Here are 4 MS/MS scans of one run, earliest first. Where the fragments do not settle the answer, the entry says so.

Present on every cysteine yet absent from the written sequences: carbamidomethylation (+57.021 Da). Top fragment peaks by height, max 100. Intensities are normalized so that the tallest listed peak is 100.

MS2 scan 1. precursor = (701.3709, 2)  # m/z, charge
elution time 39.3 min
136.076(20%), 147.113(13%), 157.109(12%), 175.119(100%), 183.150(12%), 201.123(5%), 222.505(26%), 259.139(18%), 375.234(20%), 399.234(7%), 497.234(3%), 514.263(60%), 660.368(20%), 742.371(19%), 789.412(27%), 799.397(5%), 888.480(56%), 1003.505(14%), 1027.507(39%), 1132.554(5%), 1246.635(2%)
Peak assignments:
y1-H2O	157.109
y1	175.119
int. VT	201.123
y2-NH3	259.139
y3	375.234
b3	399.234
b4-NH3	497.234
b4	514.263
y6	660.368
b6	742.371
y7	789.412
b7	799.397
y8	888.480
y9	1003.505
b9	1027.507
y10	1132.554
Assignment: RIQ[Deamidated]N[Deamidated]VEGVEVTR (99%)
Molecular formula: C58H100N18O22
Backbone bonds with an ion: 8 of 11
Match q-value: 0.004
Residues the ladder does not order: R1-I2, V8-E9, V10-T11

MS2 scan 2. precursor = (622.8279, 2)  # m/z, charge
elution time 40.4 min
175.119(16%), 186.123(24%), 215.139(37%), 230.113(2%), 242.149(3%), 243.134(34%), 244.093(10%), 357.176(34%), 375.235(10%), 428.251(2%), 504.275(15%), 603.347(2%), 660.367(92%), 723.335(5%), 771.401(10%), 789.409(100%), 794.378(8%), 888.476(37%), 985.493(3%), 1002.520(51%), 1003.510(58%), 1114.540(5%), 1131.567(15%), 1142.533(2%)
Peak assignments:
y1	175.119
a2	215.139
b2	243.134
int. Q[Deamidated]N	244.093
b3	357.176
y3	375.235
y4	504.275
y5	603.347
y6	660.367
y7-H2O	771.401
y7	789.409
y8	888.476
y9-NH3	985.493
y9	1002.520
y10-NH3	1114.540
y10	1131.567
Assignment: IQ[Deamidated]NVEGVEVTR (80%); else IQN[Deamidated]VEGVEVTR (20%)

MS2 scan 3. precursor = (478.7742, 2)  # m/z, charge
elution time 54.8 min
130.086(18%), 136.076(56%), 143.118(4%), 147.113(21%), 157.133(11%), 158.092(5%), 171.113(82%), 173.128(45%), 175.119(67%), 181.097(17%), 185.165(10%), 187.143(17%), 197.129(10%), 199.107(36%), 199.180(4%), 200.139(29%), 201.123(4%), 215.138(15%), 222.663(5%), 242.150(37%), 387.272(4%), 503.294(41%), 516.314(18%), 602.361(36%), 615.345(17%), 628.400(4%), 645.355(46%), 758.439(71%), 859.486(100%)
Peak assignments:
y1-NH3	158.092
a2	171.113
y1	175.119
b2-H2O	181.097
int. TI-CO	187.143
int. TI-H2O	197.129
b2	199.107
int. TI	215.138
y3	387.272
y4	516.314
y5	645.355
y6	758.439
y7	859.486
Assignment: PTIQ[Deamidated]Q[Deamidated]LVR (99%)
Molecular formula: C42H73N11O14
Backbone bonds with an ion: 6 of 7
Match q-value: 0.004
Residues the ladder does not order: L6-V7

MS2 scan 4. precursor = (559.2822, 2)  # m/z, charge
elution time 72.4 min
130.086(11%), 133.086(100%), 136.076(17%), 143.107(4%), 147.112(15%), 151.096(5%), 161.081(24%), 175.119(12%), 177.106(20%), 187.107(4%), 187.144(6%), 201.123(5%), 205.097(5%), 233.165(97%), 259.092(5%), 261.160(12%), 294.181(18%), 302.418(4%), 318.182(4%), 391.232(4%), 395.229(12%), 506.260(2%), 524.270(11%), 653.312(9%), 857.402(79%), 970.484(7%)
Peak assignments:
y1-NH3	130.086
y1	147.112
a2	233.165
b2	261.160
y2	294.181
y3	395.229
y4-H2O	506.260
y4	524.270
y7	857.402
y8	970.484
Assignment: FLFEGQ[Deamidated]TFK (95%)
Molecular formula: C55H76N10O15
Backbone bonds with an ion: 6 of 8
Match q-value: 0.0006
Residues the ladder does not order: F3-G5

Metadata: Protease: trypsin. These spectra were measured on Q Exactive.